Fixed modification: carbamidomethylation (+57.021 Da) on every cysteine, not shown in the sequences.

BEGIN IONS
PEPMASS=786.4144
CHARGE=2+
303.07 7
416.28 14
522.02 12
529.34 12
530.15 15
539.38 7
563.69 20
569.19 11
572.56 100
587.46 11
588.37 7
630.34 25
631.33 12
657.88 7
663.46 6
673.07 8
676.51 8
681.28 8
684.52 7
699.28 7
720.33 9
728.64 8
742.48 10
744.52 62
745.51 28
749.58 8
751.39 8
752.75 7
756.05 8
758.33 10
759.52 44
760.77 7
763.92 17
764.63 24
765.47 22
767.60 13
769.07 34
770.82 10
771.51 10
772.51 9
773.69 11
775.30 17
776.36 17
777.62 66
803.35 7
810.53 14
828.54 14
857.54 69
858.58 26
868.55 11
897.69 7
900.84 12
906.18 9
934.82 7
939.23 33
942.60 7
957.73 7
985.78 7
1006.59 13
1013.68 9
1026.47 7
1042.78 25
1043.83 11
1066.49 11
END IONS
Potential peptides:
1) [Ammonia-loss]-QMADTGKLNTLLQR (confidence 99%)
Theoretical neutral mass: 1570.8137 Da; Matched intensity: 52%; Backbone bonds with an ion: 9 of 13; Protein: Heterogeneous nuclear ribonucleoprotein U (Hnrnpu, Q8VEK3); Protein positions: 521-534; Organism: Mus musculus; Order not shown by the fragments: Q1-D4, Q13-R14
Peaks accounted for: 303.07: y2; 416.28: y3; 522.02: y9++; 529.34: y4; 530.15: b5; 569.19: b6-H2O; 572.56: y10++; 587.46: b6; 630.34: y5; 631.33: y5 iso1; 744.52: y6; 745.51: y6 iso1; 777.62: p-H2O++; 810.53: b8-H2O; 828.54: b8; 857.54: y7; 858.58: y7 iso1; 942.60: b9; 985.78: y8; 1026.47: b10-NH3; 1042.78: y9; 1043.83: y9 iso1

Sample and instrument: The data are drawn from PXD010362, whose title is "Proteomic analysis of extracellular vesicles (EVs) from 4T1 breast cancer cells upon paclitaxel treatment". Organism: Mus musculus. Sample details: strain: 4T1; material: extracellular vesicles; treatment: paclitaxel; time: 72 h; medium: EV-depleted medium with 5% FBS. Instrument for these spectra: LTQ Orbitrap Elite. Fragment tolerance: 0.5 m/z.